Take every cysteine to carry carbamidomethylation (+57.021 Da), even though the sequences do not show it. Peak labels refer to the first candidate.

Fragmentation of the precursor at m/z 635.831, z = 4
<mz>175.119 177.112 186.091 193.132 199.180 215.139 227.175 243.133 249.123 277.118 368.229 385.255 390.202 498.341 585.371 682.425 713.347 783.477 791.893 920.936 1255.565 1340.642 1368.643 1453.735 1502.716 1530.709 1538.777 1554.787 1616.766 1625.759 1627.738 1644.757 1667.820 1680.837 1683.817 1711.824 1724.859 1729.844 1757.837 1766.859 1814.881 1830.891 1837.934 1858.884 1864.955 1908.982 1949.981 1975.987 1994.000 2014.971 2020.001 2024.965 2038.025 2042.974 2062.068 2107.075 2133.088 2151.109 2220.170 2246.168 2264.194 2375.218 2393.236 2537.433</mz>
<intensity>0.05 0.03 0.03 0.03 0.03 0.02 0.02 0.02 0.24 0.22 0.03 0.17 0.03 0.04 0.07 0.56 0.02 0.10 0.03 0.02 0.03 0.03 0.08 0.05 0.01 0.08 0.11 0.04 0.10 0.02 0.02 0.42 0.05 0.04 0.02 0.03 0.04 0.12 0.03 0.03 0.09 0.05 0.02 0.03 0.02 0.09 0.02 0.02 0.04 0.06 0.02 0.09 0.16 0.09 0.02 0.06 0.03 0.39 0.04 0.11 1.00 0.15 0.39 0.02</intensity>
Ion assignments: none
Peptide: unknown
Measured neutral mass: 2539.295 Da

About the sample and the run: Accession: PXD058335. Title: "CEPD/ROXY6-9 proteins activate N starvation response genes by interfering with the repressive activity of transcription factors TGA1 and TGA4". Origin (species): Arabidopsis thaliana. Sample conditions: strain: Col-0; material: root; treatment: biotin 150 µM, 1 h; extract: streptavidin pull-down of biotinylated proteins. Digested with trypsin. The instrument was Q Exactive HF. Multiply charged fragments may be listed at their singly charged m/z, since the data were charge-deconvoluted.